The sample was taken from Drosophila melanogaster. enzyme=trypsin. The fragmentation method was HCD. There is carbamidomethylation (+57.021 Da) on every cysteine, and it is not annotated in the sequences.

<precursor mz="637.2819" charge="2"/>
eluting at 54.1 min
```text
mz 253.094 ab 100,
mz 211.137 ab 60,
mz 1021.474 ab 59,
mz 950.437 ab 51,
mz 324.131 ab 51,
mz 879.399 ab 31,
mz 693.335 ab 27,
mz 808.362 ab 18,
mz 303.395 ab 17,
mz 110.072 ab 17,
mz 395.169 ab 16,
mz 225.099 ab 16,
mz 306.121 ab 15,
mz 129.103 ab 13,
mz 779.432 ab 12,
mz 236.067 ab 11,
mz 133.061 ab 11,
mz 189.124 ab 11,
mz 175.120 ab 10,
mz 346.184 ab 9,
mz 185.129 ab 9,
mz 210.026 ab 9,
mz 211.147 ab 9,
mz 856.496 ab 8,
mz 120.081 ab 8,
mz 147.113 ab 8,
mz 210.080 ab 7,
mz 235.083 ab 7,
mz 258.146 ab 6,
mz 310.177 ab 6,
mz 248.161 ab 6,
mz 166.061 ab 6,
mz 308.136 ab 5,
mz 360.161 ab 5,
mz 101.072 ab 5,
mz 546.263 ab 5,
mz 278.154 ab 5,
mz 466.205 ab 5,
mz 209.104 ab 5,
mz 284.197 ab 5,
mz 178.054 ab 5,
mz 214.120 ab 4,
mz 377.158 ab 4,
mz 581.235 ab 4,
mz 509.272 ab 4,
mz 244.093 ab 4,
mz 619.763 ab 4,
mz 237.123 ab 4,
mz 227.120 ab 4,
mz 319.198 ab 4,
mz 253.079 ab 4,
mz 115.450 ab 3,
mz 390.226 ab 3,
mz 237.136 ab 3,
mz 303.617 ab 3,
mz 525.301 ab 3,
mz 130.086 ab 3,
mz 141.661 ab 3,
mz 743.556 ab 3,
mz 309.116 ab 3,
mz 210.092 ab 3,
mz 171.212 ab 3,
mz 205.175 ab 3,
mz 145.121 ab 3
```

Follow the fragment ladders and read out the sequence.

For precursor m/z 637.2819 and charge 2+: neutral mass 1272.549 Da.

From the C-terminus, the y series, with water plus one proton (19.018) as its origin:
y1 175.120: +156.102 = R
y 346.184: +171.064 = a gap that may be G + N (this step gives no order)
y 546.263: +200.079 = a gap that may be A + E (this step gives no order)
y 693.335: +147.072 = F
y 808.362: +115.027 = D
y 879.399: +71.037 = A
y 950.437: +71.038 = A
y 1021.474: +71.037 = A
From: last y ion; to: whole peptide (MH+); difference: 252.08 = a gap that may be D + H (this step gives no order)

With a proton (1.007) as the starting point, the b ladder from the N-terminus reads:
b2 253.094: +252.087 = a gap that may be D + H (this step gives no order)
b3 324.131: +71.037 = A
b4 395.169: +71.038 = A
b5 466.205: +71.036 = A
b6 581.235: +115.030 = D

Reading, N- to C-terminus: [252.087 Da]AAADF[200.079 Da][171.064 Da]R (unresolved stretches are given as masses).

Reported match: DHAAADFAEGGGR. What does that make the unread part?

252.087 Da is DH, whose residues add up to 252.086.
200.079 Da is AE, whose residues add up to 200.080.
171.064 Da is GGG, whose residues add up to 171.064.
The peptide's calculated mass is 1272.548 Da.

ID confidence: 0.99
Annotation:
imm(H)	110.072
imm(F)	120.081
y1	175.120
internal-HA	209.104
internal-AAA	214.120
a2	225.099
b2-18	235.083
internal-EGG	244.093
b2	253.094
b3-18	306.121
b3	324.131
y4	346.184
b4-18	377.158
b4	395.169
b5	466.205
y6	546.263
b6	581.235
y7	693.335
y8	808.362
y9	879.399
y10	950.437
y11	1021.474